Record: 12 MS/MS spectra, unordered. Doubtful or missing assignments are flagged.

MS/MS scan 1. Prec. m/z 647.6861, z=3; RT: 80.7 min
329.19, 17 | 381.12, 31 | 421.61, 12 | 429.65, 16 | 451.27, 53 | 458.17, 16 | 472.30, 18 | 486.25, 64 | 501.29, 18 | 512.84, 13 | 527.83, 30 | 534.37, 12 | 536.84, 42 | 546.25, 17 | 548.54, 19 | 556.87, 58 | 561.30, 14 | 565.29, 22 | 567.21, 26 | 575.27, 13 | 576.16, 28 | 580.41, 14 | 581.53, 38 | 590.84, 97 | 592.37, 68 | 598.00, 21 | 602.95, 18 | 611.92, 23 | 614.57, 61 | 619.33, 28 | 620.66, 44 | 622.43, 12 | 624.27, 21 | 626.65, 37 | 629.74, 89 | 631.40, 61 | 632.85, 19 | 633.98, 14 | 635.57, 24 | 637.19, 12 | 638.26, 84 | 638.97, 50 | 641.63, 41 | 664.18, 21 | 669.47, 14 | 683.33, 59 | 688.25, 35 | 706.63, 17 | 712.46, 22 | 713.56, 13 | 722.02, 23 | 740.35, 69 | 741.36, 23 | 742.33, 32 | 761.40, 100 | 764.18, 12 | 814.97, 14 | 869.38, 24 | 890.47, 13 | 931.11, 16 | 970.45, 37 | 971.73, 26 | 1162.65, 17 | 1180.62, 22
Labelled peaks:
329.19 y3
458.17 y4
501.29 b2
590.84 y12^2
592.37 b8-H2O^2
629.74 b9^2
641.63 parent-H2O^3
664.18 y13^2
669.47 b10-H2O^2
683.33 y7
740.35 y8
741.36 y8 M+1
742.33 b12^2
761.40 b4
869.38 y9
970.45 y10
971.73 b6
1180.62 y12
Interpretation: (+304.21)-PVLM(+15.99)PLTEGPGAEGPR (prob. 99%)
Bond coverage: 9 of 15
From protein: Transcription intermediary factor 1-beta (Trim28, Q62318)
Position in protein: 576-591
Organism: Mus musculus
Precursor neutral mass: 1940.036 Da
Order not fixed by the main ion series: P1-V2, P5-L6, P10-A12, G14-R16

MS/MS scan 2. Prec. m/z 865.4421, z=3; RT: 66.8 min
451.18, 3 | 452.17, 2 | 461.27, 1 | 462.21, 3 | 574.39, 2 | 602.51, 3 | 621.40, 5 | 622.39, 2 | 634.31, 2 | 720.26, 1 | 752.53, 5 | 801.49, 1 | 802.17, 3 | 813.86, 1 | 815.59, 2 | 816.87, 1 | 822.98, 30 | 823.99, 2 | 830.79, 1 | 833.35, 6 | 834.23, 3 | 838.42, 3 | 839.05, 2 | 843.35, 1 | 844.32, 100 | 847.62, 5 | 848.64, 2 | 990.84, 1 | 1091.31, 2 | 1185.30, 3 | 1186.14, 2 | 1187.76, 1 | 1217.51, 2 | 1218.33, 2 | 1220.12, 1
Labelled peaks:
451.18 y1
602.51 y8^2
752.53 y11^2
Interpretation: (+304.21)-M(+31.99)M(+15.99)ETMDQGDVIIRPSSK(+304.21) (prob. 20%) / (+304.21)-M(+31.99)METM(+15.99)DQGDVIIRPSSK(+304.21) (prob. 10%) / (+304.21)-MM(+31.99)ETM(+15.99)DQGDVIIRPSSK(+304.21) (prob. 10%)
Precursor neutral mass: 2593.304 Da

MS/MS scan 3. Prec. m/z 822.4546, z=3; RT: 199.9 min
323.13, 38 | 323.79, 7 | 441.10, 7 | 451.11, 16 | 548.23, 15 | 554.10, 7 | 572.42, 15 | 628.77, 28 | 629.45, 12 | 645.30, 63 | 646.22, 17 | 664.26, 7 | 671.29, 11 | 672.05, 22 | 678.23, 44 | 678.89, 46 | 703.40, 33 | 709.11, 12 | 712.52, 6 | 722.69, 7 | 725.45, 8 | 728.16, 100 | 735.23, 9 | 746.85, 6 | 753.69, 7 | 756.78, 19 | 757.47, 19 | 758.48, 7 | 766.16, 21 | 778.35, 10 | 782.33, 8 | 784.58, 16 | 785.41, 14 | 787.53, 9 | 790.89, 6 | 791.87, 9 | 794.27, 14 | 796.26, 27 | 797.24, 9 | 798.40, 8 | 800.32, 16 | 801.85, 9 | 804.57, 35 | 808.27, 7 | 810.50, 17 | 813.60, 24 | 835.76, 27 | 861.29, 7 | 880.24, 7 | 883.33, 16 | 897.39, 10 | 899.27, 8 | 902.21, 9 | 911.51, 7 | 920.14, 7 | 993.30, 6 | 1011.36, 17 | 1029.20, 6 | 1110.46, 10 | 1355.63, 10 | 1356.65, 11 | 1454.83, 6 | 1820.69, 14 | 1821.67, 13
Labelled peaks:
323.13 y3^2
451.11 y1
548.23 y2
572.42 b8^2
628.77 b9^2
645.30 y3
646.22 y3 M+1
678.89 b10^2
703.40 b4
728.16 b11^2
778.35 y4-H2O
782.33 b5-H2O
791.87 b12^2
796.26 y4
797.24 y4 M+1
800.32 b5
835.76 b13^2
883.33 y5
993.30 y6-H2O
1011.36 y6
1110.46 y7
1355.63 b10
1454.83 b11
1820.69 b14
1821.67 b14 M+1
Interpretation: [+304.2071]-GLDIPEVDLVVQSC[+47.9847]PPK[+304.2071] (prob. 40%)
Precursor neutral mass: 2464.342 Da

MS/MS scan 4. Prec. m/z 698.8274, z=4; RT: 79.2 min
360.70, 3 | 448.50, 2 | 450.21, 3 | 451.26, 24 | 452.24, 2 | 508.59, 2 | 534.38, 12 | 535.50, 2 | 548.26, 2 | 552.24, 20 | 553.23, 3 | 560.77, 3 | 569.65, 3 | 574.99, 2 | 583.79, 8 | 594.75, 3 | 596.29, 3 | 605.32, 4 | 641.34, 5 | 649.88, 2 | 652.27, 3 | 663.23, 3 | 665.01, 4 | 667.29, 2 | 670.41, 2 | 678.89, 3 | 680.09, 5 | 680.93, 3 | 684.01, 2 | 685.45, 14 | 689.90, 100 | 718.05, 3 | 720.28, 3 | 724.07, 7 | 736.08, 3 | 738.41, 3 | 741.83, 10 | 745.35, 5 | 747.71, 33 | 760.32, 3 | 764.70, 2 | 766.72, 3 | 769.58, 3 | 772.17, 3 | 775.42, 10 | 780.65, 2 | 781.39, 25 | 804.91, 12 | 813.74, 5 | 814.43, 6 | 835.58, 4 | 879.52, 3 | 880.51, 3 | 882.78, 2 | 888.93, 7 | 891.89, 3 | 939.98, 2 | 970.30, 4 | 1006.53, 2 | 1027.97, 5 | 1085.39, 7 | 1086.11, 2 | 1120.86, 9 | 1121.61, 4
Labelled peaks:
451.26 y1
452.24 y1 M+1
534.38 y2-H2O or b7^2
552.24 y2
553.23 y2 M+1
583.79 b8^2
596.29 b2
605.32 y3-H2O
667.29 b3
738.41 y4
781.39 b4
804.91 y11-H2O^2
891.89 y13^2
1120.86 b17^2
Interpretation: (+304.21)-QYANDNGVDGEWTYDDATK(+304.21) plus a sodium ion in place of a proton (+21.982 Da), site not determined (prob. 90%)
From protein: Immunoglobulin G-binding protein G (spg, P06654)
Position in protein: 258-276
Organism: Streptococcus sp.
Precursor neutral mass: 2791.280 Da

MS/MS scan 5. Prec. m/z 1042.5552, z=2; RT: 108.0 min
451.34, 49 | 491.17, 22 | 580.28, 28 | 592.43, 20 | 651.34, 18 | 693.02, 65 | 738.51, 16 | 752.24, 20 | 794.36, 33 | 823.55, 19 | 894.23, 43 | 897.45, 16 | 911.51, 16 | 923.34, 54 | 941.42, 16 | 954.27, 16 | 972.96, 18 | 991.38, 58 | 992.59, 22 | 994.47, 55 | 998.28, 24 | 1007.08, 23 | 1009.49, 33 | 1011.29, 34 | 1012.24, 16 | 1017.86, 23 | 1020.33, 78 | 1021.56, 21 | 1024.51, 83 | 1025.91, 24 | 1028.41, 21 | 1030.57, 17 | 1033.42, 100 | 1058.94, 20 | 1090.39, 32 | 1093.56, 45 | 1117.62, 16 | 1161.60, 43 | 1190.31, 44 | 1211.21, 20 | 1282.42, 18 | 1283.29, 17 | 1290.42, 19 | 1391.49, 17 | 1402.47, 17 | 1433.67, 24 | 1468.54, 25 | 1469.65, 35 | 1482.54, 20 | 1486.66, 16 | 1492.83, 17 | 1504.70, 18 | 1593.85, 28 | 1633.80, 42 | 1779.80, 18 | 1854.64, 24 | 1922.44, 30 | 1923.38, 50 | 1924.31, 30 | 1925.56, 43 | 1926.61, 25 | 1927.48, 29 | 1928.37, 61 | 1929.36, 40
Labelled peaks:
451.34 y1
491.17 b2
580.28 y2
592.43 b3
651.34 y3
693.02 b4
752.24 y4
794.36 b5
823.55 y5
894.23 y6
923.34 b6
991.38 y7
994.47 b7
1033.42 parent-H2O^2
1090.39 y8
1093.56 b8
1161.60 y9
1190.31 b9
1290.42 y10
1391.49 y11
1433.67 b12
1486.66 b13-H2O
1492.83 y12
1504.70 b13
1593.85 y13
1633.80 b14
Interpretation: (+304.21)-GETTTEAVD(-18.01)AATAEK(+304.21) (prob. 90%)
Bond coverage: 13 of 14
From protein: Immunoglobulin G-binding protein G (spg, P06654)
Position in protein: 240-254
Organism: Streptococcus sp.
Precursor neutral mass: 2083.096 Da
Order not fixed by the main ion series: G1-E2

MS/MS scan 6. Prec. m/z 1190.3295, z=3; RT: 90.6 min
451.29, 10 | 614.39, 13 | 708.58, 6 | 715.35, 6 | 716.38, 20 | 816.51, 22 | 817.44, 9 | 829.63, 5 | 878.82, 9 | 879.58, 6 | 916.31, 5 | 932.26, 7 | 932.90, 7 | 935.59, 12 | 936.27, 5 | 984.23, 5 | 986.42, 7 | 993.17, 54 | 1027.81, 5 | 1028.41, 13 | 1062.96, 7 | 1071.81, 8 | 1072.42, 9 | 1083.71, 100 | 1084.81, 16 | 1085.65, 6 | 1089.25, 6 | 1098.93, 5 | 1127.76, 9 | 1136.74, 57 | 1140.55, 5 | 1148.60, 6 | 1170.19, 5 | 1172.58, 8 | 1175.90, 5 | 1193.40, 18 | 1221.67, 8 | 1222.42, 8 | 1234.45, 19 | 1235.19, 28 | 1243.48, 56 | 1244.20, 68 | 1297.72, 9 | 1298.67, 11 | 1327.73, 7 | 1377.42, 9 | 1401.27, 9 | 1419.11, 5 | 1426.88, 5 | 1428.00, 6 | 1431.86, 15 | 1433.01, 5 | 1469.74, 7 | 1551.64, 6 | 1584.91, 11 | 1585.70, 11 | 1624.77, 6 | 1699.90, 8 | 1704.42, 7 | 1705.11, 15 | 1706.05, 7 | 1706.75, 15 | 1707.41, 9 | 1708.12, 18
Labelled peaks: none made
Interpretation: no confident match
Precursor neutral mass: 3567.967 Da

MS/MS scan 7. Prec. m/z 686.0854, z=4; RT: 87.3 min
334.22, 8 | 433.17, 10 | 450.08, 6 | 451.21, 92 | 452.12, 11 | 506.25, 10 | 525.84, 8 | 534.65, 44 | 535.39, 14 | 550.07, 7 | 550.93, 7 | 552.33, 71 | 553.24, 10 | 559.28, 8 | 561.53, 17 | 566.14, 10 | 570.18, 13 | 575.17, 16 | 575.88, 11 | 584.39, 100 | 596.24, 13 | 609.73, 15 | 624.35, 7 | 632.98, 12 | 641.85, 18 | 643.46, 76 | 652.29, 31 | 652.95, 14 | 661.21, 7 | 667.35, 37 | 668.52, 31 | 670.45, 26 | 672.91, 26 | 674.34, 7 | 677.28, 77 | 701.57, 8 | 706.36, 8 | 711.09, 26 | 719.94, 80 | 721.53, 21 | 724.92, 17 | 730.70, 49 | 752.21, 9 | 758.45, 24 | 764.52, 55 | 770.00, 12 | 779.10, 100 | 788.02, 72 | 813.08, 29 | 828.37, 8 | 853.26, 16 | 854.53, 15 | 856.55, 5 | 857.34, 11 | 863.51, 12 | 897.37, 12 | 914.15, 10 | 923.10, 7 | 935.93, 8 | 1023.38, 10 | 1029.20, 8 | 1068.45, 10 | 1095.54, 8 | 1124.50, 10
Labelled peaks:
334.22 b3^2
433.17 b1
451.21 y1
452.12 y1 M+1
552.33 y2
553.24 y2 M+1
559.28 y7^2
584.39 b8^2
596.24 b2
632.98 b9-H2O^2
641.85 b9^2
652.29 y8^2
661.21 b10-H2O^2
667.35 b3
670.45 b10^2
719.94 b11^2
730.70 y10^2
788.02 y11^2
813.08 b12^2
828.37 y12-H2O^2
853.26 y5
854.53 b13-H2O^2
863.51 b13^2
935.93 b14-H2O^2
1068.45 b7
1095.54 b17^2
Interpretation: (+304.21)-QYANDN(+0.98)GVDGVWTYDDATK(+304.21) (prob. 55%) / (+304.21)-QYAN(+0.98)DNGVDGVWTYDDATK(+304.21) (prob. 35%) / (+304.21)-Q(+0.98)YANDNGVDGVWTYDDATK(+304.21) (prob. 5%)
From protein: Immunoglobulin G-binding protein G (spg, P06654)
Position in protein: 328-346
Organism: Streptococcus sp.
Precursor neutral mass: 2740.312 Da

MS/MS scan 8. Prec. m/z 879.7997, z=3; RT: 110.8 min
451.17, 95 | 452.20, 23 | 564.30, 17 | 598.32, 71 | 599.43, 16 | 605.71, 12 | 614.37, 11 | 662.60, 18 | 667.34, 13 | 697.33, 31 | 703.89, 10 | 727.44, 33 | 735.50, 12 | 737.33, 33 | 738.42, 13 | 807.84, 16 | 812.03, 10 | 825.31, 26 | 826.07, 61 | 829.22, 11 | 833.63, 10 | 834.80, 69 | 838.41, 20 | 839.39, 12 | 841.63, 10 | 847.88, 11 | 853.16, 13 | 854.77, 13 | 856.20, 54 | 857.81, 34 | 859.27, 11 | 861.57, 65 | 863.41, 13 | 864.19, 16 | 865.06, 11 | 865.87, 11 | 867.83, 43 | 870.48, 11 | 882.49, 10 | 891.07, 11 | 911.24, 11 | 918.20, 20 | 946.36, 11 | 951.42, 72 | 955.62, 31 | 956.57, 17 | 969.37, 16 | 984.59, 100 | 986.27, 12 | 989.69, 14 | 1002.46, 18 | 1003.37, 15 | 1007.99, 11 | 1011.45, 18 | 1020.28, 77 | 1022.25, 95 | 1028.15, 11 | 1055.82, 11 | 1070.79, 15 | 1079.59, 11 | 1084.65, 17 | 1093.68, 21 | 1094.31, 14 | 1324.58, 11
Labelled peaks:
451.17 y1
452.20 y1 M+1
598.32 y2
599.43 y2 M+1
605.71 b8^2
662.60 b9^2
727.44 y3
737.33 b4
738.42 b4 M+1
825.31 b12-H2O^2
834.80 b12^2
838.41 b5
856.20 y4
891.07 b13^2 or y12-H2O^2
946.36 b14-H2O^2
951.42 y5-H2O
955.62 b14^2
969.37 y5
1020.28 b15^2
1084.65 b16-H2O^2
1093.68 b16^2
Interpretation: (+304.21)-GYLVTQDELDQTLEEFK(+304.21) selected as M+1 (prob. 45%) / (+304.21)-GYLVTQ(+0.98)DELDQTLEEFK(+304.21) (prob. 20%) / (+304.21)-GYLVTQDELDQ(+0.98)TLEEFK(+304.21) (prob. 15%)
Precursor neutral mass: 2636.377 Da (M+1 peak)

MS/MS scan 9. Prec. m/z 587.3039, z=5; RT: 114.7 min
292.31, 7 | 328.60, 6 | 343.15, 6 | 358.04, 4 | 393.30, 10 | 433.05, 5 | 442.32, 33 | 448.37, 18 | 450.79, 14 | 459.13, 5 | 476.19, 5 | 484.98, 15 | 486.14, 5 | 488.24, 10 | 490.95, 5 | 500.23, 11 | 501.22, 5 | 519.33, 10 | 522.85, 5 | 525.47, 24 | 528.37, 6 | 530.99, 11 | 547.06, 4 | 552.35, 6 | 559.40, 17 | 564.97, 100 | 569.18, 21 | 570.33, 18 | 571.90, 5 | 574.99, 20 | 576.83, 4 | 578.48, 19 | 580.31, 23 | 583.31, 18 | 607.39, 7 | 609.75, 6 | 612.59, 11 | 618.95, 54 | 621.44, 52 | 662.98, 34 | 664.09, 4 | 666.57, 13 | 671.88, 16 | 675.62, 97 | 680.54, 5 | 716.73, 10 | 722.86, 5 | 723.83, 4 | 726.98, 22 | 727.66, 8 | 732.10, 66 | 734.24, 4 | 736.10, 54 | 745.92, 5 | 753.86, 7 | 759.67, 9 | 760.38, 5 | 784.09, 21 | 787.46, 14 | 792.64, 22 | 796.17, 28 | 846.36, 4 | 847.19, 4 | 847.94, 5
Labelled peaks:
393.30 b4^2
500.23 b6^2
519.33 b2
564.97 b7^2
583.31 y5
618.95 y11^2
621.44 b8^2
671.88 b9^2
675.62 y12^2
732.10 y13^2
736.10 b10^2 or y6
792.64 b11^2
796.17 y14^2
Interpretation: (+304.21)-ITHEVDELTQIIADVSQDPTLPR plus a calcium ion in place of two protons (+37.947 Da), site not determined (prob. 90%)
From protein: DNA-directed RNA polymerase II subunit RPB9 (Polr2i, P60898)
Position in protein: 58-80
Organism: Mus musculus
Precursor neutral mass: 2931.483 Da

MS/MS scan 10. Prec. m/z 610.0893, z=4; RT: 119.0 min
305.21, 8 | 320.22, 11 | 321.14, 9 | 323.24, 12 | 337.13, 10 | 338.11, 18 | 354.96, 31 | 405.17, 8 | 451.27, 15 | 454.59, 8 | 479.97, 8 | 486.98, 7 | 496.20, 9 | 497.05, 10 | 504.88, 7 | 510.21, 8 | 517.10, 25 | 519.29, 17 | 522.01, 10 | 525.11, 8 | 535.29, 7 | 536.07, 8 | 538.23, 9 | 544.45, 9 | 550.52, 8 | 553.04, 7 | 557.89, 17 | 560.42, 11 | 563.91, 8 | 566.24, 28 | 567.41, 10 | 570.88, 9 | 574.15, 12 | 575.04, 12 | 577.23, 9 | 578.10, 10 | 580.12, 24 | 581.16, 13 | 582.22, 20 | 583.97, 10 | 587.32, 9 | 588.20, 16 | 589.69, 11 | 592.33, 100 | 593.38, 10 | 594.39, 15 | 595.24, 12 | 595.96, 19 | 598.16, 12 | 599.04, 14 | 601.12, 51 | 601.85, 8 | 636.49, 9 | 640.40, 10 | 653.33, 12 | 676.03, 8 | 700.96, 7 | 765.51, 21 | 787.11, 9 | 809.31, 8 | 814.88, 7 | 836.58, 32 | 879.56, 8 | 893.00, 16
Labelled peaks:
451.27 y1
566.24 y2
567.41 y2 M+1
636.49 y9^2
640.40 b8^2
653.33 y3
676.03 b9^2
700.96 y10^2
765.51 y11^2
787.11 b11^2
809.31 b4
814.88 y12^2
836.58 b12^2
879.56 y13^2
893.00 b13^2
Interpretation: (+304.21)-YLVEVEELAEAVLSDK(+304.21) with a sodium ion in place of a proton (+21.982 Da) (unlocalised) (prob. 90%)
From protein: p53 and DNA damage-regulated protein 1 (Pdrg1, P59048)
Position in protein: 12-27
Organism: Mus musculus
Precursor neutral mass: 2436.328 Da

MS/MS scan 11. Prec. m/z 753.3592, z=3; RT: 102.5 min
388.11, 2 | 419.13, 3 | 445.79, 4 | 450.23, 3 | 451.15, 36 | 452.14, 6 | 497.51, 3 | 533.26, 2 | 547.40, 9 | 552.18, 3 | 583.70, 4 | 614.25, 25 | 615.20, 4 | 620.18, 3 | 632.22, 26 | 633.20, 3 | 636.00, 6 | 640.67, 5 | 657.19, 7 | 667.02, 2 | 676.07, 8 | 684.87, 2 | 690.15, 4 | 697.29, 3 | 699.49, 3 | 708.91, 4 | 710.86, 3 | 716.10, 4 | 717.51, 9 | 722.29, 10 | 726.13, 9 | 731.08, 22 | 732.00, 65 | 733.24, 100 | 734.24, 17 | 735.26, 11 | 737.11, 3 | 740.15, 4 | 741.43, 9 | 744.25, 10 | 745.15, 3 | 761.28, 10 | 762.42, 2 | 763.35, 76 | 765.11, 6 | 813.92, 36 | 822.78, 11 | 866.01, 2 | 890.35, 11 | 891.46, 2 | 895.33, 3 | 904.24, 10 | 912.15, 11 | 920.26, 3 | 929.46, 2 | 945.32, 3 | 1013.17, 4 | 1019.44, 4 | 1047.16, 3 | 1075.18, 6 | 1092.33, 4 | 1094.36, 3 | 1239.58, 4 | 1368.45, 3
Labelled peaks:
419.13 b1
451.15 y1
452.14 y1 M+1
533.26 b2
614.25 y2
620.18 b8^2
632.22 b3
633.20 b3 M+1
657.19 y7^2
684.87 b9^2
733.24 b4
734.24 b4 M+1
744.25 y3-NH3
745.15 y3-NH3 M+1
761.28 y3
762.42 y3 M+1
763.35 y9^2
813.92 y10^2
822.78 b11^2
890.35 y4
891.46 y4 M+1
904.24 b12^2
920.26 y12^2
945.32 b6
1019.44 y5
1239.58 b8
1368.45 b9
Interpretation: (+304.21)-NNVTPDMM(+31.99)EEM(+15.99)YK(+304.21) (prob. 50%) / (+304.21)-NNVTPDM(+31.99)MEEM(+15.99)YK(+304.21) (prob. 40%)
From protein: Large ribosomal subunit protein uL18 (Rpl5, P47962)
Position in protein: 229-241
Organism: Mus musculus
Precursor neutral mass: 2257.056 Da

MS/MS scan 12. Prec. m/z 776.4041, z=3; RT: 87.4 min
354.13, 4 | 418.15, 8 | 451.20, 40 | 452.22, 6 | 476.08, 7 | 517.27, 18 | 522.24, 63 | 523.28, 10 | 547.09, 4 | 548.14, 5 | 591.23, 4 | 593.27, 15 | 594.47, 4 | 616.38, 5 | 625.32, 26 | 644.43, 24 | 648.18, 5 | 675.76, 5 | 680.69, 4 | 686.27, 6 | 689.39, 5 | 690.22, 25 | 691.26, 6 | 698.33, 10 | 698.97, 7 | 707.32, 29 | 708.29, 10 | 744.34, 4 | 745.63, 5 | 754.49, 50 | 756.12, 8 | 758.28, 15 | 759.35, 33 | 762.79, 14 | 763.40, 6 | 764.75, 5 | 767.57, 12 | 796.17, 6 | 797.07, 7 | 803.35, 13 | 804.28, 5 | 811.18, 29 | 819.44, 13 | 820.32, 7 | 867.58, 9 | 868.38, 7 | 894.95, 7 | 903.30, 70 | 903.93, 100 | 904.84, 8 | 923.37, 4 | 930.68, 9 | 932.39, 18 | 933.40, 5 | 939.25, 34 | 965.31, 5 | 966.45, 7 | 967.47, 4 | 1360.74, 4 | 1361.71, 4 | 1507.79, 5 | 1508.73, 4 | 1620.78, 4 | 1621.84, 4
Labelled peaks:
451.20 y1
452.22 y1 M+1
522.24 y2
523.28 y2 M+1
593.27 y3
594.47 y3 M+1
625.32 y10^2
689.39 b4-H2O
690.22 b4-NH3
691.26 b4-NH3 M+1
707.32 b4
708.29 b4 M+1
754.49 y13^2
811.18 y14^2
867.58 b15^2
903.30 b16^2
939.25 b17^2
1507.79 y13
1508.73 y13 M+1
1620.78 y14
1621.84 y14 M+1
Interpretation: (+304.21)-AEN(+0.98)SLSDGGPADSVEAAK(+304.21) (prob. 30%) / (+304.21)-ENDQIMNNVEQWAK(+304.21) (prob. 20%)
Precursor neutral mass: 2326.190 Da

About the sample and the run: The sample derives from Mus musculus. Sample conditions: strain: E14 embryonic stem cells, DPY30-mAID; material: cells; extract: immunoprecipitate; mixed conditions: vehicle (DMSO) 0 h and auxin 8 h; anti-RNA polymerase II and IgG control pull-downs. Proteins were proteolysed with trypsin. Acquisition details: instrument Orbitrap Fusion Lumos, fragmentation CID. Expect fragment mass errors of up to 0.5 m/z.